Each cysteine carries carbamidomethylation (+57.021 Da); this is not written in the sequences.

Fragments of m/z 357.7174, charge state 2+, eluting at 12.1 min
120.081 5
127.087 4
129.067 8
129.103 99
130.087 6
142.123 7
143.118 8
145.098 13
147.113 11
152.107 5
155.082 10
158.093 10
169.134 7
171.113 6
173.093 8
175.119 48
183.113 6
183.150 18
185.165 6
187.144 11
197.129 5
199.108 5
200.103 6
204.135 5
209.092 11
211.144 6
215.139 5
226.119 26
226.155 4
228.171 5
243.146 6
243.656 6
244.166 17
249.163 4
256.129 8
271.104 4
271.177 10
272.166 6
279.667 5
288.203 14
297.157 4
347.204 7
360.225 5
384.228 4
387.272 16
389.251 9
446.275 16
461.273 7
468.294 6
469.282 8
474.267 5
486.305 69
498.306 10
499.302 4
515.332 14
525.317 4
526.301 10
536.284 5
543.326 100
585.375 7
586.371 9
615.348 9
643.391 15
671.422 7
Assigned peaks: y1 +R (175.119); y2 +I (288.203); y3 +V (387.272); y4 +Q (515.332); y5 +A (586.371); y6 +G (643.391); b2 +AG (129.067); b3 +A (200.103); y1-17 (158.093); y2-17 (271.177); y4-17 (498.306)
Best match: AGAQVIR
Probability: 0.50
Next best: AGAQVLR (confidence 0.50)
Likely co-fragmented peptide: LTANKPGTIR, 3+, precursor 357.55. Ions: b2 (215.139); y3 (389.251); y4 (446.275); y5 (543.326); y6 (671.422)

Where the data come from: The sample derives from Moorella thermoacetica ATCC 39073. Protein digestion was performed with trypsin. MS instrument: Orbitrap Fusion Lumos | fragmentation: HCD.